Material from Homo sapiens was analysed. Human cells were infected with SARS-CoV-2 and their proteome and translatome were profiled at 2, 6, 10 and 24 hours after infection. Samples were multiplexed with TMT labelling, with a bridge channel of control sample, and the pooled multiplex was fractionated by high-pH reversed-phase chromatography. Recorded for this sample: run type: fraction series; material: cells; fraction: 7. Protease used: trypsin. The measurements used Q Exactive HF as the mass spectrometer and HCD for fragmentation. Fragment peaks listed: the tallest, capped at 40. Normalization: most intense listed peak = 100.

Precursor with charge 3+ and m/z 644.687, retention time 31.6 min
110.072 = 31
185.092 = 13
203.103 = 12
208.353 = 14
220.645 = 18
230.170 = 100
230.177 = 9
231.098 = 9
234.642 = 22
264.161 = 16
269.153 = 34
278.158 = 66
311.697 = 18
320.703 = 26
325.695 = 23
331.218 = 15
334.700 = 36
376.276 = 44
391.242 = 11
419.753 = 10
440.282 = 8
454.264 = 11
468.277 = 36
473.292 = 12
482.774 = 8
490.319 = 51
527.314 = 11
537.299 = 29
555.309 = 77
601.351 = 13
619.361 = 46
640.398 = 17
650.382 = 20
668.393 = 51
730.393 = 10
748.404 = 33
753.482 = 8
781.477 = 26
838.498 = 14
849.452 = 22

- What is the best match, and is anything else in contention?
  * [+229.1629]-THSLLGSGTTEENK[+229.1629] (prob. 99%)

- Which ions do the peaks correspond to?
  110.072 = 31 immonium H
185.092 = 13 internal-TT-H2O
203.103 = 12 internal-TT
208.353 = 14 none
220.645 = 18 none
230.170 = 100 tag ion
230.177 = 9 none
231.098 = 9 internal-TE
234.642 = 22 b2^2
264.161 = 16 none
269.153 = 34 b3-H2O^2
278.158 = 66 b3^2
311.697 = 18 none
320.703 = 26 none
325.695 = 23 b4-H2O^2
331.218 = 15 b1
334.700 = 36 b4^2
376.276 = 44 y1
391.242 = 11 b5^2
419.753 = 10 b6^2
440.282 = 8 a2
454.264 = 11 b7-H2O^2
468.277 = 36 b2
473.292 = 12 y2-NH3
482.774 = 8 b8-H2O^2
490.319 = 51 y2
527.314 = 11 a3
537.299 = 29 b3-H2O
555.309 = 77 b3
601.351 = 13 y3-H2O
619.361 = 46 y3
640.398 = 17 a4
650.382 = 20 b4-H2O
668.393 = 51 b4
730.393 = 10 y4-H2O
748.404 = 33 y4
753.482 = 8 a5
781.477 = 26 b5
838.498 = 14 b6
849.452 = 22 y5

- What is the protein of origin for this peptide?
  WD repeat domain phosphoinositide-interacting protein 1 (WIPI1, Q5MNZ9), residues 356 to 369.